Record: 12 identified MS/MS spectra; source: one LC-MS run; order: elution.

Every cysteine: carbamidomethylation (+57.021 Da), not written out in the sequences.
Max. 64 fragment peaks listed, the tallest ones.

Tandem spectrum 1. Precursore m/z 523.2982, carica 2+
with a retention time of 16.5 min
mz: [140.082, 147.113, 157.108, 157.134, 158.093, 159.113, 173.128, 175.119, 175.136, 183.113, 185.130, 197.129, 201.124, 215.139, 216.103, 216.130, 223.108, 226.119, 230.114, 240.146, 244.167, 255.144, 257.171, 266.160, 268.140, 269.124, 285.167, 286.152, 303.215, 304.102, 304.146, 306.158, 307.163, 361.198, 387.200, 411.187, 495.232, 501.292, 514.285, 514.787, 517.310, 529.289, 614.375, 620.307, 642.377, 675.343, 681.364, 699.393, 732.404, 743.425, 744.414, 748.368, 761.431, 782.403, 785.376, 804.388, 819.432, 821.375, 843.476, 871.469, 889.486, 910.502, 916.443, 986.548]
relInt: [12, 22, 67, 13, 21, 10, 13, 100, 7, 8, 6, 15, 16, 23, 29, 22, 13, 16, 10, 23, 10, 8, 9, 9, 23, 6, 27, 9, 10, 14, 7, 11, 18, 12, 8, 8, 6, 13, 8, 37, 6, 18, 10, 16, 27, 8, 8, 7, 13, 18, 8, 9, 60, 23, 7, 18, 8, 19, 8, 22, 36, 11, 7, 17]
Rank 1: RQPFLTQR, 99%
Chemical formula: C46H76N16O12 | Precursor error: -1.0 ppm | Backbone bonds with an ion: 6 of 7 | From protein: Laminin subunit alpha-4 (LAMA4, A0A3Q1N9E9)
Assigned peaks:
157.108 → y1-H2O
158.093 → y1-NH3
175.119 → y1
197.129 → internal LT-H2O
215.139 → internal LT
226.119 → internal QP
230.114 → internal TQ
257.171 → a2
268.140 → b2-NH3
285.167 → b2
286.152 → y2-NH3
387.200 → y3-NH3
501.292 → a4
514.787 → precursor-NH3^2
517.310 → y4
529.289 → b4
614.375 → a5
642.377 → b5
743.425 → b6
761.431 → y6
871.469 → b7
889.486 → y7

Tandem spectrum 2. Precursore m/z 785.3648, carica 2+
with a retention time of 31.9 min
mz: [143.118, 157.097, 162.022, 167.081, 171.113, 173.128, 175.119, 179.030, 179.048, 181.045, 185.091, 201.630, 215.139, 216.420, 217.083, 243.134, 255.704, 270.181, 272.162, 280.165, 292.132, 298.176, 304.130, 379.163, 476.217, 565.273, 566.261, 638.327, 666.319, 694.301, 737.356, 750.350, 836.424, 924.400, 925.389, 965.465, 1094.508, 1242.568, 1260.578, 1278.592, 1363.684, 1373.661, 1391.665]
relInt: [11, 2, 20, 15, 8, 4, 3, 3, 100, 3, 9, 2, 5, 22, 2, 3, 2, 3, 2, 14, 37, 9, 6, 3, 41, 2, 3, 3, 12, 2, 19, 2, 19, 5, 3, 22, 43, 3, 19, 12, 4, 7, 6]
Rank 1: AVTEGAHAVEEPSIC, 99%
Chemical formula: C65H104N18O25S | Precursor error: +0.6 ppm | Backbone bonds with an ion: 10 of 14 | From protein: NADH-ubiquinone oxidoreductase 75 kDa subunit, mitochondrial (NDUFS1, P15690)
Assigned peaks:
143.118 → a2
157.097 → internal PS-CO
167.081 → internal PS-H2O
171.113 → b2
179.048 → y1
185.091 → internal PS
272.162 → b3
280.165 → internal PSI-H2O
292.132 → y2
298.176 → internal PSI
379.163 → y3
476.217 → y4
638.327 → a7
666.319 → b7
737.356 → b8
836.424 → b9
965.465 → b10
1094.508 → b11
1260.578 → b13-H2O
1278.592 → b13
1363.684 → a14
1373.661 → b14-H2O
1391.665 → b14

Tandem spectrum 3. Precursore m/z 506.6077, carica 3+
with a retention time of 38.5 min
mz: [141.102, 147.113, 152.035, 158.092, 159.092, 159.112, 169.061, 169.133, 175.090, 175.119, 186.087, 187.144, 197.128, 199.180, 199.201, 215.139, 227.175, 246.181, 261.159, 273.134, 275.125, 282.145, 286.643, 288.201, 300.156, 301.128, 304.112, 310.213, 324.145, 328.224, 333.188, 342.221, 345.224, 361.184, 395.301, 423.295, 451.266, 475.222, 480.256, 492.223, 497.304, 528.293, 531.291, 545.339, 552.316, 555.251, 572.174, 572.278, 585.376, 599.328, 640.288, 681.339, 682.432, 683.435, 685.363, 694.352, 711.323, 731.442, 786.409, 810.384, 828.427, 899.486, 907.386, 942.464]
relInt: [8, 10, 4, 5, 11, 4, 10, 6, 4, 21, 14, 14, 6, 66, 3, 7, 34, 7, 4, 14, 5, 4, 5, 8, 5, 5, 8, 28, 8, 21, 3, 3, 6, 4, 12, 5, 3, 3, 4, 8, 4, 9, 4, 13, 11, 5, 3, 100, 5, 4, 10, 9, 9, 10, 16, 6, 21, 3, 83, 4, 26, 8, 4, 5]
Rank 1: YGRDPPTSVSLGLR, 90%
Chemical formula: C66H108N20O21 | Precursor error: +1.0 ppm | Backbone bonds with an ion: 6 of 13 | From protein: Eyes absent homolog (EYA1, F1MKX9)
Assigned peaks:
158.092 → y1-NH3
175.119 → y1
288.201 → y2
345.224 → y3
492.223 → b4
545.339 → y5
731.442 → y7

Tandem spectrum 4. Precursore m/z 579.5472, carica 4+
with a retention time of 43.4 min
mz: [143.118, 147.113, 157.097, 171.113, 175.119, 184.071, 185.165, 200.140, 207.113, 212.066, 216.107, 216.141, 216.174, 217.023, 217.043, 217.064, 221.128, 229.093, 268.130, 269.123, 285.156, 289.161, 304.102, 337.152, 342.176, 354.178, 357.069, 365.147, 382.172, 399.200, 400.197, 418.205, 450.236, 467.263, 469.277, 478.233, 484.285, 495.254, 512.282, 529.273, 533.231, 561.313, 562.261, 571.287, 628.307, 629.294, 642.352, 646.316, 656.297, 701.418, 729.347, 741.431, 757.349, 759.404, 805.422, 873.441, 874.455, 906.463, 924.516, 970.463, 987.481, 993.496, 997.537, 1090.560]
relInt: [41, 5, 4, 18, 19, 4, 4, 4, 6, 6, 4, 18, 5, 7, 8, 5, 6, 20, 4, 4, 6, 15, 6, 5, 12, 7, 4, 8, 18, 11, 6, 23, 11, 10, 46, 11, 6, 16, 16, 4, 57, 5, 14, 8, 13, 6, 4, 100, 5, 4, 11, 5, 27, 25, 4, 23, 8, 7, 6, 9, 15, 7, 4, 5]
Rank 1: GLREDGEPSTYLSGLRDPPQK, 90%
Chemical formula: C99H159N29O35 | Precursor error: +1.9 ppm | Backbone bonds with an ion: 7 of 20 | From protein: Paternally-expressed gene 3 protein (PEG3, Q6H236)
Assigned peaks:
143.118 → a2
147.113 → y1
171.113 → b2
469.277 → y4
571.287 → b5
628.307 → b6
757.349 → b7
997.537 → y9

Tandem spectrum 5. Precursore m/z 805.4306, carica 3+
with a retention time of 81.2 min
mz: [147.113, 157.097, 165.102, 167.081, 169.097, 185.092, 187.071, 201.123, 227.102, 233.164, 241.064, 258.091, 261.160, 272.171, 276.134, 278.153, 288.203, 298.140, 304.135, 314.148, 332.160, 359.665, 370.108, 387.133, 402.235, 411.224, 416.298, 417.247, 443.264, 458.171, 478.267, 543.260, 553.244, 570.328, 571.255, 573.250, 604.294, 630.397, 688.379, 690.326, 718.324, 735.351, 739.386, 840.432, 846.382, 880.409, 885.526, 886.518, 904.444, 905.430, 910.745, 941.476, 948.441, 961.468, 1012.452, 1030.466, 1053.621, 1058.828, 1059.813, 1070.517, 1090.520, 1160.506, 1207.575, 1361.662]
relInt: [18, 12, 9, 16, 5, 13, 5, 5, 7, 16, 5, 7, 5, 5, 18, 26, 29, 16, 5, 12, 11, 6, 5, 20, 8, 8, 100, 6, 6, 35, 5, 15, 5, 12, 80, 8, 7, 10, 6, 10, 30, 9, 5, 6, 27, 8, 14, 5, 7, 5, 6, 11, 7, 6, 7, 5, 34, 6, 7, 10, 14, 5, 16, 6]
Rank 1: RLGFDVSEGEVTAPAPAACLILK, 90%
Chemical formula: C107H176N28O33S | Precursor error: +1.0 ppm | Backbone bonds with an ion: 7 of 22 | From protein: Phospholysine phosphohistidine inorganic pyrophosphate phosphatase (LHPP, Q0VD18)
Assigned peaks:
147.113 → y1
443.264 → y8^2
688.379 → b6
840.432 → b17-H2O^2
885.526 → y8
904.444 → b8
961.468 → b9
1053.621 → y10
1090.520 → b10
1361.662 → b13

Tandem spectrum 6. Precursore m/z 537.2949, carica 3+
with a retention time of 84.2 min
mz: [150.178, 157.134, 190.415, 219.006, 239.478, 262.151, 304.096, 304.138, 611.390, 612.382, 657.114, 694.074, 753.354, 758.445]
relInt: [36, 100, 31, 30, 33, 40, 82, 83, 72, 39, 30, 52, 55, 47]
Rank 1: RLDLIFVTFQDSR, 90%
Chemical formula: C73H116N20O21 | Precursor error: +0.3 ppm | Backbone bonds with an ion: 4 of 12 | From protein: Transmembrane protein 63C (TMEM63C, F1N285)
Assigned peaks:
262.151 → y2
611.390 → b5
753.354 → y6
758.445 → b6

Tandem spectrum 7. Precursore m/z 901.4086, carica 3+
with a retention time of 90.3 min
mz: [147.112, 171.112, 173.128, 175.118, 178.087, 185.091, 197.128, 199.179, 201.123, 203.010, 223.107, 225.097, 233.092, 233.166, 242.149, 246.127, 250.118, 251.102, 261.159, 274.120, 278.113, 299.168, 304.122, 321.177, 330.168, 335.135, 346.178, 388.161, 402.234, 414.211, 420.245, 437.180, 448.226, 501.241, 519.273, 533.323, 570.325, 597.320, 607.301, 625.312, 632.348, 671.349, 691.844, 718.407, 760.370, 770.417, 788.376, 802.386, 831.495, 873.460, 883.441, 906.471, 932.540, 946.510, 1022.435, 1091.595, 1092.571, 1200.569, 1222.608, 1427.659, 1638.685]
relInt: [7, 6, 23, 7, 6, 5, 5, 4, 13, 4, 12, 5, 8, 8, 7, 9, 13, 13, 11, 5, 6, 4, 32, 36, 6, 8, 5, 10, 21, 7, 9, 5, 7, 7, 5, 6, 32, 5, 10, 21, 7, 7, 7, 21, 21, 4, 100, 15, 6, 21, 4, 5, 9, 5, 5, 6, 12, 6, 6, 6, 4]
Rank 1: TVELSDDDFLGECECTLGQIVSSK, 90%
Chemical formula: C112H180N28O45S2 | Precursor error: -2.2 ppm | Backbone bonds with an ion: 11 of 23 | From protein: Copine-3 (CPNE3, A5PJY9)
Assigned peaks:
147.112 → y1
173.128 → a2
201.123 → b2
321.177 → y3
330.168 → b3
402.234 → y4-H2O
420.245 → y4
533.323 → y5
718.407 → y7
831.495 → y8
932.540 → y9
1022.435 → b9
1092.571 → y10

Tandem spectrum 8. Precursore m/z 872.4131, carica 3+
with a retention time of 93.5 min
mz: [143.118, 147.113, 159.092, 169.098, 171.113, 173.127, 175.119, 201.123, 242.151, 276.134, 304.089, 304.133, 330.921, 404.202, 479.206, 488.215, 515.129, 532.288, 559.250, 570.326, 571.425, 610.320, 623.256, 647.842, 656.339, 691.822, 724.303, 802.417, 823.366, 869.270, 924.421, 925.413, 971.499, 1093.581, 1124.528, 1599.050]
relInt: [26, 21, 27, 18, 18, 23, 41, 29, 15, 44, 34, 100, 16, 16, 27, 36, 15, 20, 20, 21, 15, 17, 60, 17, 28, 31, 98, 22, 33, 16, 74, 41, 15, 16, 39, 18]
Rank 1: GAFVNALEPDFQAMSITVTGSGSCR, 90%
Chemical formula: C111H175N31O38S2 | Precursor error: +0.7 ppm | Backbone bonds with an ion: 9 of 24 | From protein: Dystroglycan 1 (DAG1, O18738)
Assigned peaks:
173.127 → internal SI-CO
175.119 → y1
201.123 → internal SI
276.134 → b3
479.206 → y4
488.215 → internal PDFQ
559.250 → internal PDFQA
623.256 → y6
656.339 → b7-NH3
724.303 → y7
802.417 → b8
823.366 → y8
924.421 → y9
1124.528 → y11

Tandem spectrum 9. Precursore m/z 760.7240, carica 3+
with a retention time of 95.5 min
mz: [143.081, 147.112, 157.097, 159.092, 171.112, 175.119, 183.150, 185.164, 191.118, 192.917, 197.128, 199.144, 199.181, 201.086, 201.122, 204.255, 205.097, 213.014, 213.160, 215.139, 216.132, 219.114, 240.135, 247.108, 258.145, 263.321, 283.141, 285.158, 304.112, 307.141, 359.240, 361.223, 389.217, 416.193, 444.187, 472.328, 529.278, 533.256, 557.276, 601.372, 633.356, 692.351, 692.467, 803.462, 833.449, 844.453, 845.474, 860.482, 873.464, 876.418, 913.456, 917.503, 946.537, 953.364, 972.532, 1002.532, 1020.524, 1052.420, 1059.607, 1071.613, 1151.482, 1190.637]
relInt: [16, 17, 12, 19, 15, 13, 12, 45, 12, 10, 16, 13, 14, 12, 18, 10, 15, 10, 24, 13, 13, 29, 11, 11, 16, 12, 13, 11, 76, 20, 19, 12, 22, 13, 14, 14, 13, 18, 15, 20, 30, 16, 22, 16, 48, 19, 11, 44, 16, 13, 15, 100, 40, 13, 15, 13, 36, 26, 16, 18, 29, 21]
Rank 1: TSDAGQMFDVVVIGGGISGLSAAK, 90%
Chemical formula: C98H162N26O34S | Precursor error: +1.5 ppm | Backbone bonds with an ion: 9 of 23 | From protein: Amine oxidase [flavin-containing] A (MAOA, P21398)
Assigned peaks:
147.112 → y1
201.122 → y2-NH3
240.135 → internal GIS-H2O
258.145 → internal GIS
304.112 → b3
633.356 → y7
803.462 → y9
860.482 → y10
917.503 → y11
953.364 → b9
1052.420 → b10
1151.482 → b11

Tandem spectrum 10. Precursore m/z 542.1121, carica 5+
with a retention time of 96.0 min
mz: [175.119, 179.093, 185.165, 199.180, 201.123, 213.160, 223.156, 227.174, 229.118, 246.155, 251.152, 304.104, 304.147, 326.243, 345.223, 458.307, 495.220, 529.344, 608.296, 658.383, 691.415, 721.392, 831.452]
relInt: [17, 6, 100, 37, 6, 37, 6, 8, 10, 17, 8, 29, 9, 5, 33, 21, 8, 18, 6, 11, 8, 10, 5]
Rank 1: LVILDEIHLLHDDRGPVLEALVAR, 90%
Chemical formula: C122H204N34O35 | Precursor error: +0.5 ppm | Backbone bonds with an ion: 8 of 23 | From protein: U5 small nuclear ribonucleoprotein 200 kDa helicase (SNRNP200, E1BH78)
Assigned peaks:
175.119 → y1
185.165 → a2
199.180 → internal IL-CO
201.123 → internal LD-CO
213.160 → b2
223.156 → internal IH-CO
227.174 → internal IL
229.118 → internal LD
246.155 → y2
251.152 → internal IH
326.243 → b3
345.223 → y3
458.307 → y4
495.220 → internal DEIH
529.344 → y5
658.383 → y6

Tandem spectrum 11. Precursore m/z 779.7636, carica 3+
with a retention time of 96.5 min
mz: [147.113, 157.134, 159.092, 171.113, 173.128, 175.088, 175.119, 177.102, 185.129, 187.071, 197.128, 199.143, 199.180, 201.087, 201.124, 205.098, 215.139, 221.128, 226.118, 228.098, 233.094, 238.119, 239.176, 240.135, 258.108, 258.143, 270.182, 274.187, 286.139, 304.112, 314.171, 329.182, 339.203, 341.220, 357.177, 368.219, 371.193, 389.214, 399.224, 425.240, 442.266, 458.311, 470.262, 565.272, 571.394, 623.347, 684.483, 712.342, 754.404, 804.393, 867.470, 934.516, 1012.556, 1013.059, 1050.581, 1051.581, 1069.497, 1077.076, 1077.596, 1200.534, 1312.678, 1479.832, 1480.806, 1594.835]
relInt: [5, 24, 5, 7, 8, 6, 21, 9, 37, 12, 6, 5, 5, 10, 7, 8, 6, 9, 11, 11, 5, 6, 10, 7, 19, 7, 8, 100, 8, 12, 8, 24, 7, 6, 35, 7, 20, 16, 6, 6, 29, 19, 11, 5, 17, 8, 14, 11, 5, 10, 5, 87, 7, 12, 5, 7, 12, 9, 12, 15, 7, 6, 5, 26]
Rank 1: IAEGVPQLLIVLTADRSGDDVR, 90%
Chemical formula: C101H173N29O34 | Precursor error: -0.4 ppm | Backbone bonds with an ion: 8 of 21 | From protein: Collagen alpha-3(VI) chain (COL6A3, E1BB91)
Assigned peaks:
157.134 → a2
175.119 → y1
185.129 → b2
258.108 → internal AEG
274.187 → y2
286.139 → internal EGV
314.171 → b3
339.203 → internal PQL
357.177 → internal AEGV
371.193 → b4
389.214 → y3
442.266 → a5
470.262 → b5
804.393 → y7
934.516 → y17^2
1012.556 → y19^2
1013.059 → y19^2 13C
1077.076 → y20^2

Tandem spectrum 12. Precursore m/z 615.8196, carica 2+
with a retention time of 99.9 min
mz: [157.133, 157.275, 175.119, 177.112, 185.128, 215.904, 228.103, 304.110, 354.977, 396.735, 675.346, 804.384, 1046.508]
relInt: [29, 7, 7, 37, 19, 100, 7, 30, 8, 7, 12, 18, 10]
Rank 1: AIEIEEENKR, 90%
Chemical formula: C51H87N15O20 | Precursor error: -0.4 ppm | Backbone bonds with an ion: 4 of 9
Assigned peaks:
157.133 → a2
175.119 → y1
185.128 → b2
675.346 → y5
804.384 → y6
1046.508 → y8

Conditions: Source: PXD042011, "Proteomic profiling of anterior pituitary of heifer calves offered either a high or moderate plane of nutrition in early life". The sample is from Bos taurus. The sample: material: anterior pituitary; time: 21 weeks of age. Enzymatic digestion was performed using trypsin. Instrument and fragmentation method: Q Exactive HF, HCD.